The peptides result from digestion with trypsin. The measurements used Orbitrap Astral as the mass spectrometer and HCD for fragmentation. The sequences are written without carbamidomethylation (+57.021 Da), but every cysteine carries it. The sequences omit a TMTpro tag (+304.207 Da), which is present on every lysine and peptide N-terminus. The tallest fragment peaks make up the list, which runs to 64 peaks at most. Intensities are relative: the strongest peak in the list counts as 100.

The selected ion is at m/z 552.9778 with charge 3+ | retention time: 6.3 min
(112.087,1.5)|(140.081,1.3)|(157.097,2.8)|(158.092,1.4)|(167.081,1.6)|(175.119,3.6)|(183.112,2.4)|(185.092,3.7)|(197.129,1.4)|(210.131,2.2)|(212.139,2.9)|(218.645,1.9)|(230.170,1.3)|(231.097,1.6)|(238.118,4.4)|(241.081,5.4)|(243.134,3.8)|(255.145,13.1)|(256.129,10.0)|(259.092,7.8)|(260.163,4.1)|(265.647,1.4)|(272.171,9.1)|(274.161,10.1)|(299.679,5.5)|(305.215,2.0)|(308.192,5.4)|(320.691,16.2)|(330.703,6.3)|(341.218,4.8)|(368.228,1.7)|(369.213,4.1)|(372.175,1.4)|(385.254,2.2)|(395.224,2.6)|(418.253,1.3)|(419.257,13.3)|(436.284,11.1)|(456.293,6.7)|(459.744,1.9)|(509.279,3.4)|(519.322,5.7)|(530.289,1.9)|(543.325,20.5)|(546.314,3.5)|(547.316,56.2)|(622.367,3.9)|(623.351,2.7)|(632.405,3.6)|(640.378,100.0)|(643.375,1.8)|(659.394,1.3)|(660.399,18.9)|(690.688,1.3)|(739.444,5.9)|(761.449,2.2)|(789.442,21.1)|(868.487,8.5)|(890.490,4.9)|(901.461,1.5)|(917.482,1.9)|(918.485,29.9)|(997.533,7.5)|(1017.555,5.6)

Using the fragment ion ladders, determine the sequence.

The precursor at m/z 552.9778, charge 3+, has a neutral mass of 1655.912 Da.

The y-ion series, read from the C-terminus, with a start of 19.018 (water plus a proton):
y1 175.119: +156.101 = R
y2 272.171: +97.052 = P
y3 385.254: +113.083 = L/I
y4 456.293: +71.039 = A
y5 543.325: +87.032 = S
y6 640.378: +97.053 = P
y7 739.444: +99.066 = V
y8 868.487: +129.043 = E
y9 997.533: +129.046 = E
What is left from the last y ion to MH+: 659.39 = a gap of unknown composition

We read the b series from the N-terminus, starting from a proton (1.007):
b1 419.257: +418.250 = N with the terminal +304.21
b2 547.316: +128.059 = Q
b3 660.399: +113.083 = L/I
b4 789.442: +129.043 = E
b5 918.485: +129.043 = E
b6 1017.555: +99.070 = V

The peptide comes out as NQLEEVPSALPR, calculated mass 1655.917 Da. The steps do not tell L from I, so the letters chosen there are not shown by the ladders.

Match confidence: firm, 99%
Marked peaks: 175.119 y(1); 272.171 y(2); 385.254 y(3); 456.293 y(4); 543.325 y(5); 640.378 y(6); 320.691 y(6)^2; 739.444 y(7); 868.487 y(8); 997.533 y(9); 419.257 b(1); 547.316 b(2); 660.399 b(3); 789.442 b(4); 918.485 b(5); 1017.555 b(6); 158.092 y(1)-NH3; 255.145 y(2)-NH3; 368.228 y(3)-NH3; 622.367 y(6)-H2O; 623.351 y(6)-NH3; 530.289 b(2)-NH3; 643.375 b(3)-NH3; 901.461 b(5)-NH3; 519.322 a(2); 632.405 a(3); 761.449 a(4); 890.490 a(5); 157.097 int. PS-CO; 167.081 int. PS-H2O; 185.092 int. PS; 197.129 int. VP; 231.097 int. EE-CO; 238.118 int. PSA-H2O; 241.081 int. EE-H2O; 243.134 int. LE; 256.129 int. PSA; 259.092 int. EE; 369.213 int. PSAL; 372.175 int. LEE; 112.087 imm. R-NH3; 305.215 tag ion